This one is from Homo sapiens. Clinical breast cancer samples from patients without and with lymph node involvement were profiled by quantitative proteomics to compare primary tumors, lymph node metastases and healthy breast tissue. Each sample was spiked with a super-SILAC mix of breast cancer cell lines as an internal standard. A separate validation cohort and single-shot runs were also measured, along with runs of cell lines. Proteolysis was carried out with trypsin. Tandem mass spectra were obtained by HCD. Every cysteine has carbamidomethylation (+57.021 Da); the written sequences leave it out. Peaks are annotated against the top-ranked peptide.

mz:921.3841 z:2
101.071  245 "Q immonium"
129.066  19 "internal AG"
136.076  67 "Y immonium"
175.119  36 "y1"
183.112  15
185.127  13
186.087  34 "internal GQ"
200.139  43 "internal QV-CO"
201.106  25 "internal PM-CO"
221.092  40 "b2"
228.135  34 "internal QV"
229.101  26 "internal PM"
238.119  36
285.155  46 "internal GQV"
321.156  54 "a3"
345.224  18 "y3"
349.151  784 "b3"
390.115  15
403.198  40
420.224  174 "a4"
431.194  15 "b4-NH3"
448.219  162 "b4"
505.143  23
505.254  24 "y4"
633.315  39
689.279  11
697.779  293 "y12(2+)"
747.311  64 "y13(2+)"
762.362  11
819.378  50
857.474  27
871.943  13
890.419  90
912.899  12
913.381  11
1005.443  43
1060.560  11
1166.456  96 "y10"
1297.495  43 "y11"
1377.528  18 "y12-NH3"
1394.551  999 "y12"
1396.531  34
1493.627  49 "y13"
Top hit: YGQVPMCDAGEQ(deam)CAVR, probability 0.99
Chemical formula: C74H116N22O27S3
Monoisotopic mass: 1840.7542 Da
Bonds covered: 8 of 15
From protein: Cocaine- and amphetamine-regulated transcript protein (CARTPT, Q16568)
Measured neutral mass: 1840.754 Da